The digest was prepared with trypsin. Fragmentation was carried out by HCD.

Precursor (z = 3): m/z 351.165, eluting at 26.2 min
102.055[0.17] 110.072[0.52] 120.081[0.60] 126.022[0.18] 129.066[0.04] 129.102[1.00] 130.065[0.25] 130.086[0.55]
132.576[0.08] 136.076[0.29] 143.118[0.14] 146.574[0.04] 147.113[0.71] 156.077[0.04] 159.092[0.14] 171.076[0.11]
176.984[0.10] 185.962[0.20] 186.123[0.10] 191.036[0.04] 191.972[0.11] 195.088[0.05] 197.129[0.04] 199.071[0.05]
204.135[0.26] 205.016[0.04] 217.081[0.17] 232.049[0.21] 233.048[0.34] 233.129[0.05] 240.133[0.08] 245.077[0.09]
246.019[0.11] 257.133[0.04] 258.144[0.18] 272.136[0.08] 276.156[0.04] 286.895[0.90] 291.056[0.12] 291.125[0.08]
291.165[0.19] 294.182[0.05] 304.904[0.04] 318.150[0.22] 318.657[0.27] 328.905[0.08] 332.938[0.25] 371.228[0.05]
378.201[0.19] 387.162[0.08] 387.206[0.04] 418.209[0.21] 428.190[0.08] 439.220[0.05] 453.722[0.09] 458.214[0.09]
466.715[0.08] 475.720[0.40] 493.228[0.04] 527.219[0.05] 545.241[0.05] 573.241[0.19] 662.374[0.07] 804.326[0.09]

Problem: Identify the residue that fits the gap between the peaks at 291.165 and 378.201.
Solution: Observed 87.036, residue mass 87.032, matched to serine (S).

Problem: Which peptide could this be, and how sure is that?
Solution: TDRWDSSGK - 0.99

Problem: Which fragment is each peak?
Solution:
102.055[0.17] [?] 110.072[0.52] [?] 120.081[0.60] [?] 126.022[0.18] [?] 129.066[0.04] [?] 129.102[1.00] [y1-18] 130.065[0.25] [?] 130.086[0.55] [y1-17]
132.576[0.08] [?] 136.076[0.29] [?] 143.118[0.14] [?] 146.574[0.04] [?] 147.113[0.71] [y1] 156.077[0.04] [?] 159.092[0.14] [immonium W] 171.076[0.11] [?]
176.984[0.10] [?] 185.962[0.20] [?] 186.123[0.10] [y2-18] 191.036[0.04] [?] 191.972[0.11] [?] 195.088[0.05] [?] 197.129[0.04] [?] 199.071[0.05] [b2-18]
204.135[0.26] [y2] 205.016[0.04] [?] 217.081[0.17] [b2] 232.049[0.21] [?] 233.048[0.34] [?] 233.129[0.05] [?] 240.133[0.08] [?] 245.077[0.09] [?]
246.019[0.11] [?] 257.133[0.04] [?] 258.144[0.18] [?] 272.136[0.08] [?] 276.156[0.04] [?] 286.895[0.90] [?] 291.056[0.12] [?] 291.125[0.08] [?]
291.165[0.19] [y3] 294.182[0.05] [?] 304.904[0.04] [?] 318.150[0.22] [?] 318.657[0.27] [?] 328.905[0.08] [?] 332.938[0.25] [?] 371.228[0.05] [?]
378.201[0.19] [y4] 387.162[0.08] [?] 387.206[0.04] [?] 418.209[0.21] [y7^2+] 428.190[0.08] [?] 439.220[0.05] [?] 453.722[0.09] [?] 458.214[0.09] [int DRW]
466.715[0.08] [y8-18^2+] 475.720[0.40] [y8^2+] 493.228[0.04] [y5] 527.219[0.05] [?] 545.241[0.05] [?] 573.241[0.19] [int DRWD] 662.374[0.07] [?] 804.326[0.09] [?]